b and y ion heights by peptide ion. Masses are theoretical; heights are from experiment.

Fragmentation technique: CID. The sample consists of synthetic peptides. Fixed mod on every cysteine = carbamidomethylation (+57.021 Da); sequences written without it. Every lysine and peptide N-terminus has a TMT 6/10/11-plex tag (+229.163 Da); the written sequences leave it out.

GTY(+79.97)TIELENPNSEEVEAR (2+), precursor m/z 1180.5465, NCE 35
375.199=0.03 y3
388.239=0.02 b2
474.267=0.09 y4
603.310=0.15 y5
631.269=0.03 b3
732.352=0.13 y6
819.384=0.12 y7
845.401=0.21 b5
933.427=0.07 y8
974.443=0.55 b6
986.930=0.02 y16^2
1030.480=1.00 y9
1087.527=0.35 b7
1144.523=0.86 y10
1216.570=0.61 b8
1273.566=0.32 y11
1330.613=0.66 b9
1386.650=0.45 y12
1427.666=0.03 b10
1515.692=0.27 y13
1541.709=0.05 b11
1628.741=0.12 b12
1729.824=0.06 y15
1757.783=0.04 b13
1886.826=0.06 b14
1972.854=0.02 y16
1985.894=0.05 b15

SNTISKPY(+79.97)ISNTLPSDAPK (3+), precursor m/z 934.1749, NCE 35
317.202=0.02 b1
376.276=0.24 y1
422.242=0.01 y6^2
431.245=0.02 b2
473.328=0.29 y2
532.293=0.08 b3
544.366=0.59 y3
545.337=0.55 b6^2
629.846=0.01 y10^2
645.377=0.12 b4
659.393=0.05 y4
686.388=0.02 y11^2
715.378=0.06 b8^2
732.409=0.12 b5
746.425=0.04 y5
771.920=0.15 b9^2
807.903=0.07 y12^2
815.436=0.03 b10^2
843.477=1.00 y6
856.429=0.07 y13^2
872.458=0.14 b11^2
922.982=0.12 b12^2
956.561=0.21 y7
979.524=0.36 b13^2
1028.050=0.04 b14^2
1035.058=0.03 y14^2
1057.609=0.05 y8
1071.566=0.07 b15^2
1078.574=0.14 y15^2
1089.667=0.25 b6
1129.079=0.71 b16^2
1135.116=0.03 y16^2
1164.598=0.14 b17^2
1171.652=0.04 y9
1185.640=0.01 y17^2
1186.720=0.02 b7
1213.125=0.02 b18^2
1242.661=0.04 y18^2
1258.684=0.07 y10
1711.851=0.09 y13

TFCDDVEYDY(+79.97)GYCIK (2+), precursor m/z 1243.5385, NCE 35
376.276=0.20 y1
478.286=0.09 b2
489.360=0.10 y2
638.317=0.08 b3
649.390=0.17 y3
753.344=0.74 b4
812.454=0.07 y4
867.370=0.03 y11^2
868.371=1.00 b5
869.475=0.69 y5
924.884=0.01 y12^2
967.439=0.28 b6
1004.899=0.01 y13^2
1078.433=0.09 y14^2
1096.482=0.49 b7
1112.505=0.83 y6
1227.532=0.14 y7
1259.545=0.13 b8
1374.572=0.76 b9
1390.595=0.32 y8
1519.638=0.04 y9
1617.602=0.08 b10
1618.706=0.46 y10
1674.623=0.02 b11
1733.733=0.35 y11
1837.687=0.05 b12
1848.760=0.05 y12
1997.717=0.03 b13

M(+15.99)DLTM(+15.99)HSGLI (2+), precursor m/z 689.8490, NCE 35
389.239=0.02 y4
492.233=0.07 b2
495.733=0.11 b6^2
526.298=0.10 y5
539.249=0.24 b7^2
567.760=0.36 b8^2
605.317=0.04 b3
624.302=1.00 b9^2
673.334=0.03 y6
706.364=0.03 b4
853.400=0.09 b5
887.466=0.04 y8
990.459=0.07 b6

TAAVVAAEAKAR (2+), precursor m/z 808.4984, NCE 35
331.218=0.22 b1
402.255=0.39 b2
437.769=0.02 y6^2
473.292=0.91 b3
522.822=0.02 y8^2
572.361=0.92 b4
603.414=0.08 y3
607.875=0.04 y10^2
643.393=0.12 y11^2
671.429=0.67 b5
674.451=0.75 y4
685.924=0.20 b10^2
721.443=0.31 b11^2
742.466=0.56 b6
813.503=0.11 b7
874.531=0.48 y6
942.546=0.35 b8
945.568=0.82 y7
1013.583=0.07 b9
1044.636=1.00 y8
1143.705=0.49 y9
1214.742=0.38 y10
1285.779=0.37 y11
1370.841=0.07 b10
1441.878=0.17 b11

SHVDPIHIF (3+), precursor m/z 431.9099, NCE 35
166.086=0.04 y1
227.634=0.06 b2^2
277.168=0.06 b3^2
279.170=0.11 y2
313.687=0.07 y5^2
317.202=0.02 b1
334.682=1.00 b4^2
371.200=0.03 y6^2
383.208=0.29 b5^2
416.229=0.09 y3
420.734=0.03 y7^2
439.750=0.06 b6^2
454.261=0.27 b2
508.280=0.88 b7^2
553.330=0.02 b3
564.822=0.08 b8^2
626.366=0.33 y5
668.357=0.09 b4
741.393=0.10 y6
878.493=0.06 b6

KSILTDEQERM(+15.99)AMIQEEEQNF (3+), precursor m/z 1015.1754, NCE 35
337.734=0.01 b2^2
394.276=0.02 b3^2
408.188=0.02 y3
450.818=0.03 b4^2
501.342=0.04 b5^2
537.230=0.02 y4
558.855=0.20 b6^2
587.428=0.03 b1
623.376=0.03 b7^2
674.460=0.01 b2
687.406=0.04 b8^2
751.927=0.08 b9^2
787.544=0.03 b3
795.316=0.03 y6
829.978=0.10 b10^2
903.495=0.07 b11^2
923.374=0.16 y7
939.014=1.00 b12^2
964.412=0.01 y15^2
1036.458=0.06 y8
1061.076=0.84 b14^2
1116.703=0.24 b6
1125.105=0.45 b15^2
1167.499=0.03 y9
1189.627=0.31 b16^2
1238.536=0.01 y10
1245.745=0.08 b7
1254.148=0.62 b17^2
1318.669=0.33 b18^2
1373.804=0.06 b8
1382.698=0.46 b19^2
1385.571=0.01 y11
1439.720=0.04 b20^2
1502.847=0.03 b9
1541.672=0.02 y12
1927.816=0.02 y15

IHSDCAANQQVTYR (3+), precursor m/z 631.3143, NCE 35
240.660=0.04 b2^2
284.176=0.03 b3^2
338.182=0.19 y2
341.690=0.21 b4^2
343.254=0.04 b1
397.711=0.08 y6^2
421.705=0.34 b5^2
439.230=0.64 y3
454.733=0.14 y7^2
457.224=1.00 b6^2
480.313=0.20 b2
490.251=0.06 y8^2
492.742=0.96 b7^2
525.770=0.05 y9^2
538.298=0.47 y4
549.764=0.43 b8^2
567.345=0.10 b3
605.785=0.12 y10^2
613.793=0.72 b9^2
666.357=0.46 y5
677.822=0.65 b10^2
682.372=0.18 b4
706.815=0.09 y12^2
727.356=0.64 b11^2
775.344=0.03 y13^2
777.880=0.16 b12^2
794.416=0.36 y6
842.403=0.10 b5
859.412=0.11 b13^2
908.458=0.53 y7
913.440=0.11 b6
979.496=0.26 y8
984.477=0.18 b7
1050.533=0.05 y9
1098.520=0.06 b8
1210.563=0.04 y10
1226.578=0.01 b9